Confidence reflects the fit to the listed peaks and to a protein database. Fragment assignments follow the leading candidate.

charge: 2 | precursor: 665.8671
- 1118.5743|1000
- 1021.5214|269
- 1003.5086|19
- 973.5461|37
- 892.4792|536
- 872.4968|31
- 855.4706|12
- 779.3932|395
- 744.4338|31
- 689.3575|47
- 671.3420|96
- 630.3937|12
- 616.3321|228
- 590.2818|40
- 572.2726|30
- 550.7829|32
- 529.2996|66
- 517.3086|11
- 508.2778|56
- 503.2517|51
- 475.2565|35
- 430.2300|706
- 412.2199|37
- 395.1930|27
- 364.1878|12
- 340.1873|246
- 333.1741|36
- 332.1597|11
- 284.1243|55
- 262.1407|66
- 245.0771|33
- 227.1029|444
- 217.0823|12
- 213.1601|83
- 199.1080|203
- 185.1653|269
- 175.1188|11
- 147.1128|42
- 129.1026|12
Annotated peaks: 147.1128 -> y1, 262.1407 -> y2, 333.1741 -> y3, 430.2300 -> y4, 529.2996 -> y5, 616.3321 -> y6, 779.3932 -> y7, 892.4792 -> y8, 1021.5214 -> y9, 1118.5743 -> y10, 213.1601 -> b2, 129.1026 -> y1-H2O, 412.2199 -> y4-H2O, 1003.5086 -> y9-H2O, 550.7829 -> y10-H2O++, 185.1653 -> a2, 199.1080 -> PE-CO internal, 227.1029 -> PE internal, 284.1243 -> PAD internal, 340.1873 -> PEL internal, 364.1878 -> LYS internal, 503.2517 -> PELY internal, 590.2818 -> PELYS internal
Top hit: LVPELYSVPADK (prob. 99%)
Calculated mass: 1329.7180 Da
Precursor error: +1.2 ppm
Share of listed intensity explained: 91%
Bonds covered: 10 of 11
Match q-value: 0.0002
Measured neutral mass: 1329.720 Da

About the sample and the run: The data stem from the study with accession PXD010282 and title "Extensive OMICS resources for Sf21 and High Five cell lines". The study covers Spodoptera frugiperda and Trichoplusia ni. Proteolysis was carried out with trypsin. The software merged each recognised isotope cluster into one peak at charge 1.